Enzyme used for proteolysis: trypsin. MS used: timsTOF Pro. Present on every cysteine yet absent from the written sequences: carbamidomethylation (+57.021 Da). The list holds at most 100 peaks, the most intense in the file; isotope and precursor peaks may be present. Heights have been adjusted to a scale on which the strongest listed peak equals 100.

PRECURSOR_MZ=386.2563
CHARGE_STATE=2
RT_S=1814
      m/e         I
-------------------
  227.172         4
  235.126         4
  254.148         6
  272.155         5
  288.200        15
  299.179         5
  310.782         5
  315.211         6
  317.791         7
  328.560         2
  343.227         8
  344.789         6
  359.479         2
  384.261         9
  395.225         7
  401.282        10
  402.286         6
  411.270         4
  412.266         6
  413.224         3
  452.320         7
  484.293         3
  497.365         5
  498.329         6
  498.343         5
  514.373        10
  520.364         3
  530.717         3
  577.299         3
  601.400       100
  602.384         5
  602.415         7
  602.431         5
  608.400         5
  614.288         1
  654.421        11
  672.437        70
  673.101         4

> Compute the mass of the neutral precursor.
That works out to 770.498 Da: (m/z − 1.00728) × 2.

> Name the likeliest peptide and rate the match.
VASLILR
Confidence in the match: 99%

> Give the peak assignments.
601.400 (y5), 672.437 (y6), 288.200 (y2), 654.421 (y6-H2O), 514.373 (y4), 401.282 (y3), 384.261 (y3-NH3), 402.286 (y3+i)

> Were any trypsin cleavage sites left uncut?
None were missed.

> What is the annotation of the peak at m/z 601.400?
The ion y5 accounts for m/z 601.400: the last 5 residues (SLILR), charge 1+.